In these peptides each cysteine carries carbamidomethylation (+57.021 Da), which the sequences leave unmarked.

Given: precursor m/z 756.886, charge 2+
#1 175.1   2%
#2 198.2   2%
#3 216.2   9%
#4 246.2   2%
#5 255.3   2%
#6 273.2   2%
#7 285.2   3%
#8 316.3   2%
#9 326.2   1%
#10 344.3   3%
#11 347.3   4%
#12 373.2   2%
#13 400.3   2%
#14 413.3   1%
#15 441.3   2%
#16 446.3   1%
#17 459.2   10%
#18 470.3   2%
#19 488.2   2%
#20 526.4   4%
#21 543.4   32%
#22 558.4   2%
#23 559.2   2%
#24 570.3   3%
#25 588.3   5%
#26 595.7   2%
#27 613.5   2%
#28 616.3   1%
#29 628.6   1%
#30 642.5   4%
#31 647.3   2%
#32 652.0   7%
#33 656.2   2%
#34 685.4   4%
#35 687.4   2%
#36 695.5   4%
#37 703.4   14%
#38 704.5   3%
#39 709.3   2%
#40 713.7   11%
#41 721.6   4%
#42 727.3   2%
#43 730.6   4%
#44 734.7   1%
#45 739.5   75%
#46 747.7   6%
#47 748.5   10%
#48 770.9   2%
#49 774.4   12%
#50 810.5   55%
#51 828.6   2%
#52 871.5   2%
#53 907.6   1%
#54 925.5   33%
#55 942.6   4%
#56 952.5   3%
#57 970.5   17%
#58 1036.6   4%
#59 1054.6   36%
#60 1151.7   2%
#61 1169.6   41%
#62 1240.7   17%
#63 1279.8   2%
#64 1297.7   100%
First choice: SKGADEDAPVPVTAR
Confidence: 99%
Modifications: none | Elemental formula: C63H105N19O24 | Monoisotopic mass: 1511.7580 Da | Matched intensity: 87% | Precursor neutral mass: 1511.757 Da | Stretches of unproven order: T13-A14
Ions assigned: 175.1 (y1), 216.2 (b2), 273.2 (b3), 344.3 (b4), 347.3 (y3), 441.3 (b5-H2O), 446.3 (y4), 459.2 (b5), 526.4 (y5-NH3), 543.4 (y5), 570.3 (b6-H2O), 588.3 (b6), 642.5 (y6), 685.4 (b7-H2O), 703.4 (b7), 704.5 (b7 iso1), 713.7 (y14++), 721.6 (y7-H2O), 739.5 (y7), 774.4 (b8), 810.5 (y8), 871.5 (b9), 925.5 (y9), 942.6 (a10), 952.5 (b10-H2O), 970.5 (b10), 1036.6 (y10-H2O), 1054.6 (y10), 1169.6 (y11), 1240.7 (y12), 1279.8 (y13-H2O), 1297.7 (y13)

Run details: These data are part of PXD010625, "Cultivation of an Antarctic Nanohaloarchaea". Sample details: run type: fraction series; organism: Candidatus Nanohaloarchaeum antarcticus with Halorubrum lacusprofundi (enrichment co-culture); material: cells (whole cell protein extract); extract: SDS-PAGE gel slice, in-gel trypsin digest; fraction: gel slice 95-175 kDa. The digestion used trypsin. Instrument of acquisition: Orbitrap Fusion Lumos. Fragment tolerance: 0.5 m/z.